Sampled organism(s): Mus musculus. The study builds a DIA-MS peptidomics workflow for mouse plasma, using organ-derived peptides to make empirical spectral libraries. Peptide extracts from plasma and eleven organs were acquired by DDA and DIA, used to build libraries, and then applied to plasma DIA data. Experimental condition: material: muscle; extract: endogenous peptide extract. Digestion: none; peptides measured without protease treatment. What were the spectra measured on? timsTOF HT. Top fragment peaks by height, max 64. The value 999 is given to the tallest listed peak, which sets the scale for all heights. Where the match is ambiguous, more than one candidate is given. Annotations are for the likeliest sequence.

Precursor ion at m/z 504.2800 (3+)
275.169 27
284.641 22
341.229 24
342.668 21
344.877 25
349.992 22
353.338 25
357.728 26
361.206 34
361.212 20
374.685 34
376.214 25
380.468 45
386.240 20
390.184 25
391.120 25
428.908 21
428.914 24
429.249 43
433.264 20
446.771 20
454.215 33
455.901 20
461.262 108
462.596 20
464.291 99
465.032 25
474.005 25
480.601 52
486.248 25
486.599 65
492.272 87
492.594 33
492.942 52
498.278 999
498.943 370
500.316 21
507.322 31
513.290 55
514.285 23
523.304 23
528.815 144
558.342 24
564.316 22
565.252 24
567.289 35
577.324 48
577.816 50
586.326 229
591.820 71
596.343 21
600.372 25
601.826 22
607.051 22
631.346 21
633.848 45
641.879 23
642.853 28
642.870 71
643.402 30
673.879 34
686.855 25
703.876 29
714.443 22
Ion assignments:
m/z 275.169: y2 +KQ
m/z 376.214: y3 +T
m/z 714.443: y6 +PIK
m/z 357.728: y6++
m/z 386.240: y7++ +G
m/z 464.291: y8++ +R
m/z 528.815: y9++ +E
m/z 586.326: y10++ +D
m/z 642.870: y11++ +I
m/z 428.914: y11+++
m/z 461.262: y12+++ +P
m/z 600.372: y5-NH3
m/z 577.324: y10-H2O++
m/z 577.816: y10-NH3++
m/z 390.184: b7-H2O++
m/z 673.879: b12-H2O++
m/z 498.278: precursor-H2O+++
Leading candidate: EPIDERGPIKTKQ
Certainty: 99%
Molecular formula: C65H111N19O22
Calculated monoisotopic mass: 1509.8151 Da
Explained intensity: 52%
Bonds covered: 9 of 12
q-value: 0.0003
Protein match: ATP synthase F(1) complex catalytic subunit beta, mitochondrial (Atp5f1b, P56480)
Protein positions: 150-162
Protein's organism: Mus musculus
Precursor neutral mass: 1509.818 Da